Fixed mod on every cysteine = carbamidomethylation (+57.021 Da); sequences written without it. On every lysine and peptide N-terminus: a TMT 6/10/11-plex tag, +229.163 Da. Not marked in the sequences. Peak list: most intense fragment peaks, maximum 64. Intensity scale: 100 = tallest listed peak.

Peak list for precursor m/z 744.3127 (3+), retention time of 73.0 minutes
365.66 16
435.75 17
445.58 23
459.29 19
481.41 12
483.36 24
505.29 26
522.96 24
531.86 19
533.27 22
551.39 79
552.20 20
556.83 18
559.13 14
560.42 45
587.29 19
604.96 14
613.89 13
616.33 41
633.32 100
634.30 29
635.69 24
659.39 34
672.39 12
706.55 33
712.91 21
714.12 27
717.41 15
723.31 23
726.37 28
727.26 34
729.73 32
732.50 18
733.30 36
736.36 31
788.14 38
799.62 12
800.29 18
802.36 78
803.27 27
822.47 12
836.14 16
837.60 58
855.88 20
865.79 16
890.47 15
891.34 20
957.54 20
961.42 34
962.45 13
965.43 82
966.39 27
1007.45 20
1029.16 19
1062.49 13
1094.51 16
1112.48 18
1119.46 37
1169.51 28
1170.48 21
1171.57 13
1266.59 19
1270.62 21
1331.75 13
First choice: CDQPCATGFYGEGCSHR (0.99)
Modifications: only the fixed ones | Calculated monoisotopic mass: 2229.9193 Da | Precursor error: -1.4 ppm | Matched intensity: 53% | Protein: Scavenger receptor class F member 2 (SCARF2, Q96GP6) | Position in protein: 314-330 | Observed mass: 2229.916 Da | Stretches of unproven order: C1-D2, P4-C5, G11-E12, C14-H16
Ion assignments: 483.36: y(8)^2+, 505.29: b(2), 551.39: b(8)-H2O^2+, 556.83: y(9)^2+, 559.13: y(4), 560.42: b(8)^2+, 616.33: y(5), 633.32: b(3), 634.30: b(3) M+1, 635.69: y(11)^2+, 706.55: b(10)-H2O^2+, 802.36: y(7), 803.27: y(7) M+1, 890.47: b(5), 961.42: b(6), 962.45: b(6) M+1, 965.43: y(8), 966.39: y(8) M+1, 1029.16: b(16)^2+, 1062.49: b(7), 1094.51: y(9)-H2O, 1112.48: y(9), 1119.46: b(8), 1169.51: y(10), 1170.48: y(10) M+1, 1266.59: b(9), 1270.62: y(11)

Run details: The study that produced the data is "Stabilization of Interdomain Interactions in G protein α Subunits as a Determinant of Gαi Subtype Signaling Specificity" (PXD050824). In terms of species, the sample is from Homo sapiens. Proximity-labeling proteomics compared the interaction partners of the closely related G protein subunits Gαi1 and Gαi2 to explain why Gαi1 engages targets such as PDZ-RhoGEF more strongly. Labeled proteins were digested on bead, multiplexed with TMT 11-plex and fractionated, so each run mixes all conditions. Protease for the digest: trypsin. Spectra were acquired by CID fragmentation; the instrument was Orbitrap Fusion. Fragment tolerance: 0.5 m/z.